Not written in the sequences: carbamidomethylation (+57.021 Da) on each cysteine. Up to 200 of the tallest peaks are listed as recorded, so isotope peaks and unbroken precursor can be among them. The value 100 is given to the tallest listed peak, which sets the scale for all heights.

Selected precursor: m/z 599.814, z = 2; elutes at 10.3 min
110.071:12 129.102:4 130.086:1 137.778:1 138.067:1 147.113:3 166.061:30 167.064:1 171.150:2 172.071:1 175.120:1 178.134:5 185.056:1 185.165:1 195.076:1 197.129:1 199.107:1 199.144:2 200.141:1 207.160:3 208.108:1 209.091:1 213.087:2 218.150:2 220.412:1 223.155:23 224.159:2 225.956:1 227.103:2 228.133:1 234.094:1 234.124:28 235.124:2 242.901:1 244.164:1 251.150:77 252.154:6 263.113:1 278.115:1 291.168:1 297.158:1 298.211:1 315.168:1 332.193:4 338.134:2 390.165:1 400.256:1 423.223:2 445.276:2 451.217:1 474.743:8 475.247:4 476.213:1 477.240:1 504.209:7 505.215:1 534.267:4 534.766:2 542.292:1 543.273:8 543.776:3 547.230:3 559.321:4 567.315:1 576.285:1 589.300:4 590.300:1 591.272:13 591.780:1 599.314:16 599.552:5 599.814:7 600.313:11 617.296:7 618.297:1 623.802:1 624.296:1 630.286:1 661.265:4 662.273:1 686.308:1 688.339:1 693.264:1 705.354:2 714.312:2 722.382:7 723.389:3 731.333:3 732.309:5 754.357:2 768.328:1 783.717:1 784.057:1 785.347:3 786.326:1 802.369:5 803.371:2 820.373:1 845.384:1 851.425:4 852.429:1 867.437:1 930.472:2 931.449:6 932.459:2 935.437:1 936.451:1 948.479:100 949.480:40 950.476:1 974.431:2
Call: LHPEYNINAK [0.99]
Elemental formula: C54H83N15O16 | Monoisotopic mass: 1197.6142 Da | Matched intensity: 66% | Neutral mass: 1197.613 Da | Order taken from the database: none
Fragment matches:
imm H	110.071
y1-H2O	129.102
y1-NH3	130.086
y1	147.113
internal PE-CO	199.107
y2-H2O	200.141
internal PE-H2O	209.091
y2	218.150
a2	223.155
a2 isotope	224.159
internal PE	227.103
internal NI	228.133
b2	251.150
b2 isotope	252.154
internal YN	278.115
y3-NH3	315.168
y3	332.193
internal PEY	390.165
y4	445.276
y8++	474.743
y8++ isotope	475.247
internal PEYN	504.209
internal PEYN isotope	505.215
y9-H2O++	534.267
y9-H2O++ isotope	534.766
y5-NH3	542.292
y9++	543.273
y9++ isotope	543.776
y5	559.321
p++	599.814
internal PEYNI	617.296
internal PEYNI isotope	618.297
y6-NH3	705.354
y6	722.382
y6 isotope	723.389
internal PEYNIN	731.333
b6	754.357
y7	851.425
y7 isotope	852.429
b7	867.437
y8-H2O	930.472
y8-NH3	931.449
y8-NH3 isotope	932.459
y8	948.479
y8 isotope	949.480
y8 2nd isotope	950.476

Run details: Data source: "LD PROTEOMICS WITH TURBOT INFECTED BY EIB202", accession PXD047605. The biological source of the sample is Scophthalmus maximus. The sample: material: liver lipid droplets; time: 48 hours post-injection; treatment: PBS injection (control). The peptides come from proteins digested with trypsin. MS2 spectra: HCD, acquired on Q Exactive HF.